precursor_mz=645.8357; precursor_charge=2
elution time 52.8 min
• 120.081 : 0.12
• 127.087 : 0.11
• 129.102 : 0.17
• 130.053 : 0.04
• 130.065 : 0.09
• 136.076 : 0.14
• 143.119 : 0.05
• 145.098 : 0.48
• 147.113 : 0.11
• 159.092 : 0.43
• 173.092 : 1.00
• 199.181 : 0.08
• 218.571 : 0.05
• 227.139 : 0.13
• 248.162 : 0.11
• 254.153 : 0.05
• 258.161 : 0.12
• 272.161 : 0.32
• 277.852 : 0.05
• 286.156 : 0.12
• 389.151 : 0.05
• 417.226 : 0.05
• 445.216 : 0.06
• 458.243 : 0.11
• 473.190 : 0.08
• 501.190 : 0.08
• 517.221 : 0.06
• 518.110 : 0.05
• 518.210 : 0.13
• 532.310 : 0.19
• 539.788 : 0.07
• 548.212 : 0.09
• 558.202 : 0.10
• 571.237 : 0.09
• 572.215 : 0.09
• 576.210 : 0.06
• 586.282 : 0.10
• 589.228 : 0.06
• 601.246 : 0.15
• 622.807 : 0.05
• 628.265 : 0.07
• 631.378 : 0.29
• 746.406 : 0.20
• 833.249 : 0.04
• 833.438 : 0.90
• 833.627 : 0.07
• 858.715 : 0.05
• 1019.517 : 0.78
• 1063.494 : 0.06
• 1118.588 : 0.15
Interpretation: TAVWSDVGNITK - secure
Precursor mass error: -3.7 ppm
Backbone bonds with an ion: 8 of 11
Protein: DNA, SC005 (AO090005000241, Q2USY4)
Location: 25-36
Organism: Aspergillus oryzae
Precursor neutral mass: 1289.657 Da
Order not shown by the fragments: T1-A2, G8-I10
Peak identities: 173.092 = b2 | 833.438 = y8 | 1019.517 = y9 | 145.098 = a2 | 159.092 = imm(W) | 272.161 = b3 | 631.378 = y6 | 746.406 = y7 | 532.310 = y5 | 129.102 = y1-H2O | 1118.588 = y10 | 286.156 = internal VW | 258.161 = internal VW-CO | 147.113 = y1 | 248.162 = y2 | 458.243 = b4 | 254.153 = b3-H2O | 417.226 = y8^2

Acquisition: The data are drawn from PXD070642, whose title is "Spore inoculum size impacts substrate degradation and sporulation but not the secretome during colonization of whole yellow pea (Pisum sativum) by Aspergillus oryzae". The study's record names Lathyrus oleraceus and Aspergillus oryzae RIB40. Conditions of this sample: material: aqueous extract of colonized pea; time: 7 days; medium: whole yellow pea (solid-state fermentation). Protease: trypsin. Analysis was carried out on Orbitrap Exploris 480.